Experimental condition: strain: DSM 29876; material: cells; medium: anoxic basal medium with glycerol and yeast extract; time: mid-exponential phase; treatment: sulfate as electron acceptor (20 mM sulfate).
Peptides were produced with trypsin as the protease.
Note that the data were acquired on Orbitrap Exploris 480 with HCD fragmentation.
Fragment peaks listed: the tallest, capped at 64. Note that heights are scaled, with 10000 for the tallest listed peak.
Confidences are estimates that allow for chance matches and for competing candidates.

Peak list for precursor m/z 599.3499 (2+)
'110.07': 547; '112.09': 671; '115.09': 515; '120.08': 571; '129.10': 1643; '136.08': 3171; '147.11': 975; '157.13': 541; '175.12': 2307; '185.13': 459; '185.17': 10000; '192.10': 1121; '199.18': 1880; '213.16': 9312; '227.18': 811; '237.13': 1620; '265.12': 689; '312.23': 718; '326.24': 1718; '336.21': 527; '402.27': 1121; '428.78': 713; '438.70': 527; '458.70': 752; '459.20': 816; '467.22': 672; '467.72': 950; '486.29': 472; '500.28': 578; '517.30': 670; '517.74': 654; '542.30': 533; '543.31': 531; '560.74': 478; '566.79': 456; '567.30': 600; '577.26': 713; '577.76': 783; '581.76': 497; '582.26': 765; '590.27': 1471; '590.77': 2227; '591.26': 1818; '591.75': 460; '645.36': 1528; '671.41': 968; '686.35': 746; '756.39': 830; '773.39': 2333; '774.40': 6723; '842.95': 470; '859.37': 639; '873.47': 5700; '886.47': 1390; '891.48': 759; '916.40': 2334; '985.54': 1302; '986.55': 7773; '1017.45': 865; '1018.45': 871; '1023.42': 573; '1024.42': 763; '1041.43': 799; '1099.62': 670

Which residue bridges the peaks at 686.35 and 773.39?
The match is serine (S): gap 87.04, residue mass 87.03.

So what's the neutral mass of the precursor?
1196.685 Da, calculated as (m/z − 1.00728) × 2.

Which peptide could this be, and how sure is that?
#1 VIVLSGEPEVR (prob. 0.99)

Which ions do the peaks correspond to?
112.09 imm R-NH3; 175.12 y1; 185.17 a2; 213.16 b2; 312.23 b3; 326.24 internal IVL; 500.28 y4; 686.35 y6; 773.39 y7; 886.47 y8; 985.54 y9

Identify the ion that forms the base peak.
The annotation at m/z 185.17 is a2, which stands for the first 2 residues (VI), charge 1+, minus CO.

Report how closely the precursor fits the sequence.
Theory gives m/z 599.3455; the error is then +7.3 ppm.